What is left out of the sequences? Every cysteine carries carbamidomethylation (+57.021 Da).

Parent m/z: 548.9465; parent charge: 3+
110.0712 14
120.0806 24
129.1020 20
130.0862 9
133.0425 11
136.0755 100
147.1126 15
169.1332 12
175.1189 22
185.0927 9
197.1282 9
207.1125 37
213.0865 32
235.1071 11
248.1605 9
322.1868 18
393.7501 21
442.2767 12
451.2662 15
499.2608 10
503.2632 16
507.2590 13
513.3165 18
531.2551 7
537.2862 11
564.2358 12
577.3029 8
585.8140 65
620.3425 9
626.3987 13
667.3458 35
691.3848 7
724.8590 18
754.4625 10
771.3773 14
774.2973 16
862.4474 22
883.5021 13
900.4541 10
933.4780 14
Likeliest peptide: VPDYPGDDGSVLVRR 0.99
Modified residues: none; Chemical formula: C71H113N21O24; Theoretical neutral mass: 1643.8267 Da; Matched intensity: 50%; Protein: Prostaglandin G/H synthase 1 (Ptgs1, P22437); Taxon: Mus musculus; Neutral mass: 1643.818 Da
Peak labels: imm. Y (136.0755); y_11++ (585.8140); y_12++ (667.3458); int(PD) (213.0865); y_1 (175.1189); y_7++ (393.7501); y_13++ (724.8590); y_8++ (451.2662); y_8-H2O (883.5021); a_2 (169.1332); y_10++ (537.2862); b_2 (197.1282); int(PD-CO) (185.0927); y_11-NH3++ (577.3029)

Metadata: Sample: Mus musculus. The digest was prepared with trypsin. Instrument used: Orbitrap Exploris 480. Fragmentation used: HCD.